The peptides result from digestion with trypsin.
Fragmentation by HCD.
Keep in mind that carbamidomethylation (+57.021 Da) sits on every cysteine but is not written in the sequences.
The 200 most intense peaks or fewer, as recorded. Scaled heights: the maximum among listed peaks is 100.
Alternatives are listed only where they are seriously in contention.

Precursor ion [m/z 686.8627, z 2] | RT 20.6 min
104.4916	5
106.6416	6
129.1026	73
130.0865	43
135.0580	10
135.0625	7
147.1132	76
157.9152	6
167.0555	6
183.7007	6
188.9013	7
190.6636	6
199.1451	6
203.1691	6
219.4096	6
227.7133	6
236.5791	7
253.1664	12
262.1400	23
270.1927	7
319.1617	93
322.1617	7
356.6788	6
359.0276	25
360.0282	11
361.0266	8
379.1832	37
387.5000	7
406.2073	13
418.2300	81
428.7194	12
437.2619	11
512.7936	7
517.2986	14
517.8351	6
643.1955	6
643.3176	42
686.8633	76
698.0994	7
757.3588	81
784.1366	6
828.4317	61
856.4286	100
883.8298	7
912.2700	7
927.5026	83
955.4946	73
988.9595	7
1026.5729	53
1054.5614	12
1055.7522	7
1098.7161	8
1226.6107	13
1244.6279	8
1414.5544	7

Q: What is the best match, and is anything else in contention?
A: LRSNGDNVVVGDK
Est. probability: 99%

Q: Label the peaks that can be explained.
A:
129.1026  y1-H2O
130.0865  y1-NH3
147.1132  y1
199.1451  internal-VV
253.1664  b2-NH3
262.1400  y2
270.1927  b2
319.1617  y3
322.1617  b6^2
379.1832  b7^2
418.2300  y4
428.7194  b8^2
517.2986  y5
643.3176  b6
686.8633  parent^2
757.3588  b7
828.4317  a8
856.4286  b8
927.5026  a9
955.4946  b9
1026.5729  a10
1054.5614  b10
1226.6107  b12

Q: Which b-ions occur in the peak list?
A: b2, b6, b7, b8, b9, b10 and b12.

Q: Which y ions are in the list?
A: y1, y2, y3, y4 and y5.

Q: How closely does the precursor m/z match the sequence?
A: With a calculated m/z of 686.8626, the error comes to +0.1 ppm.